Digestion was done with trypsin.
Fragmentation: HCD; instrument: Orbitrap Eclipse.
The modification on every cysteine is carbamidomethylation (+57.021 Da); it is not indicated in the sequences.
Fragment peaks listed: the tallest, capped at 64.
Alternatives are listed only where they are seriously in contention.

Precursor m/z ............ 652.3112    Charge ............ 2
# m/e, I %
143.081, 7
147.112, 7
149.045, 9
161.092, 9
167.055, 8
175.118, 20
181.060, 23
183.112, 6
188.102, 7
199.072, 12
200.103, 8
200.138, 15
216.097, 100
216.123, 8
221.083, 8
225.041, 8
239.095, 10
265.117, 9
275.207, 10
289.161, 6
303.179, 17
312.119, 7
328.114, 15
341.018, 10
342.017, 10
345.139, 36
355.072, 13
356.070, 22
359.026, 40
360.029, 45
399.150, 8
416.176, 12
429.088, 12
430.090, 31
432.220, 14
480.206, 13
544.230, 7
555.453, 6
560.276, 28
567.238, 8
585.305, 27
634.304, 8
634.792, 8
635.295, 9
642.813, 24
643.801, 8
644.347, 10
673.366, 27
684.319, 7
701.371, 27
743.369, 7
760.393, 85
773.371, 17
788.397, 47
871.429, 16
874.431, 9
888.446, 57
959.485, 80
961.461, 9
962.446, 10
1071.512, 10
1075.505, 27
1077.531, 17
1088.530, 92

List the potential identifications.
1) SQEAQSLQEQR, probability 99%

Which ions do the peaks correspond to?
[(216.097, "b2"), (1088.530, "y9"), (760.393, "y6"), (959.485, "y8"), (888.446, "y7"), (345.139, "b3"), (560.276, "y4"), (673.366, "y5"), (175.118, "y1"), (303.179, "y2"), (871.429, "y7-17"), (328.114, "b3-17"), (432.220, "y3"), (199.072, "b2-17"), (416.176, "b4"), (1071.512, "y9-17"), (200.103, "int(AQ)"), (643.801, "p-17^2"), (399.150, "b4-17"), (743.369, "y6-17"), (544.230, "b5"), (188.102, "a2")]